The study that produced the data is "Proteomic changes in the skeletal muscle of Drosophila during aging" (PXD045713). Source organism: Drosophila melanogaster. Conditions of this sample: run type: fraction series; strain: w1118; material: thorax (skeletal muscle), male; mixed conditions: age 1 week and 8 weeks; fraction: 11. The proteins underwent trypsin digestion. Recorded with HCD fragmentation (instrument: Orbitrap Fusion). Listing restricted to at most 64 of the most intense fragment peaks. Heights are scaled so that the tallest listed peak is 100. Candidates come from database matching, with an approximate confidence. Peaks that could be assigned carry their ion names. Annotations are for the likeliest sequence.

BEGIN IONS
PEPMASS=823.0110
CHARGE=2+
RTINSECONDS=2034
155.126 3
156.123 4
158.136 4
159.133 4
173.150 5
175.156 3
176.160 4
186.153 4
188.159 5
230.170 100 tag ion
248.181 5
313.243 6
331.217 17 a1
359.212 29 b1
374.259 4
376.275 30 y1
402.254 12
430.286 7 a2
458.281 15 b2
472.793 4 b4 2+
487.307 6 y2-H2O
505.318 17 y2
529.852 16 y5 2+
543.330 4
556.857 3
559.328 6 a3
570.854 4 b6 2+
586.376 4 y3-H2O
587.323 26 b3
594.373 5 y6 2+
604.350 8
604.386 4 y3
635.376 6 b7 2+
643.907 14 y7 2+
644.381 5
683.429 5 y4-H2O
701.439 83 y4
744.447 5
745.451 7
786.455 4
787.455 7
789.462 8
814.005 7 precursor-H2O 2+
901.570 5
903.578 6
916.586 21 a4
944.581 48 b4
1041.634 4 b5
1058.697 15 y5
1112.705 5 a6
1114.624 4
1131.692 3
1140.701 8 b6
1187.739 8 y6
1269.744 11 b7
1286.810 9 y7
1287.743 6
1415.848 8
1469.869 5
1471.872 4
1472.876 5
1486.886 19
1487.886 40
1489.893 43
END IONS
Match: (tmt)-EVEK(tmt)PVEK(tmt)
Certainty: 0.99
Other possibilities: none found
Modifications: a TMT 6/10/11-plex tag on the N-terminus, a TMT 6/10/11-plex tag on K4 and a TMT 6/10/11-plex tag on K8
Formula: C66[13C]12H132N13[15N]3O21
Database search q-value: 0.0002
Protein: Stretchin-Mlck, isoform R (Strn-Mlck, A1ZA73)
Measured neutral mass: 1644.007 Da
Order taken from the database: none